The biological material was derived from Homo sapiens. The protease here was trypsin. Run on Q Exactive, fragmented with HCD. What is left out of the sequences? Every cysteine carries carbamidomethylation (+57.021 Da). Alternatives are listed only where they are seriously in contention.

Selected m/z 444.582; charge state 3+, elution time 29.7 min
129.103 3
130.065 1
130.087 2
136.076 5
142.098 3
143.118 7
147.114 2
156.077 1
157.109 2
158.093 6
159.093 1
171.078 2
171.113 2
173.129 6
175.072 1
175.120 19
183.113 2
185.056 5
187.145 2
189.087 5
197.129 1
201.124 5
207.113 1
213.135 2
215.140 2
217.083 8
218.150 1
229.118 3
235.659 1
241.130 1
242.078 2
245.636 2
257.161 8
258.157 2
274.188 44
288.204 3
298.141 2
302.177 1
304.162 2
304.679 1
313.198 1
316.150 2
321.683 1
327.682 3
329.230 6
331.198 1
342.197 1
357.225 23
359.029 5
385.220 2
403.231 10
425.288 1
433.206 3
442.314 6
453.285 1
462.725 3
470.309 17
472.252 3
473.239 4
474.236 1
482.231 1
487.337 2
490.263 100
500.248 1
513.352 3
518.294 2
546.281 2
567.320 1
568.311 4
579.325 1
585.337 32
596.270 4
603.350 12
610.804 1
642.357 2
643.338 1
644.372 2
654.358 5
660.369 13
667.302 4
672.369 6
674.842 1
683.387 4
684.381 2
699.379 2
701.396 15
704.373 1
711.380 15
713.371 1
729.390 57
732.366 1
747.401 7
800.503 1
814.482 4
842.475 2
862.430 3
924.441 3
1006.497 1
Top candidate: RTVLDSGISEVR, 99%
Modifications: none
Molecular formula: C55H98N18O20
Theoretical neutral mass: 1330.7205 Da
Matched intensity: 83%
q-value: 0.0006
Source protein: Alpha-crystallin A chain (CRYAA, P02489)
Location: 54-65
Observed mass: 1330.724 Da
Termini: one end was not made by the enzyme
Stretches of unproven order: R1-T2
Peak labels: y4 490.263, b7 729.390, y2 274.188, b5 585.337, b3 357.225, y1 175.120, b4 470.309, a7 701.396, b7-18 711.380, y6 660.369, y5 603.350, y3 403.231, internal SE 217.083, y2-17 257.161, y7 747.401, internal GI-28 143.118, a4 442.314, internal TV-28 173.129, a3 329.230, b6 672.369, y1-17 158.093, internal TV 201.124, internal SE-28 189.087, b6-18 654.358, b5-17 568.311, a8 814.482, y4-17 473.239, internal LD 229.118, y4-18 472.252, y8 862.430, b6-18^2 327.682, y3-18 385.220, b2 258.157, internal TV-18 183.113, internal LDS 316.150, b8 842.475, internal GI 171.113, a6 644.372, y1-18 157.109, y6-18 642.357, internal LDS-18 298.141, y4^2 245.636, b2-17 241.130, b4^2 235.659, y6-18^2 321.683, y6-17 643.338, y5^2 302.177, b5-18 567.320, b4-17 453.285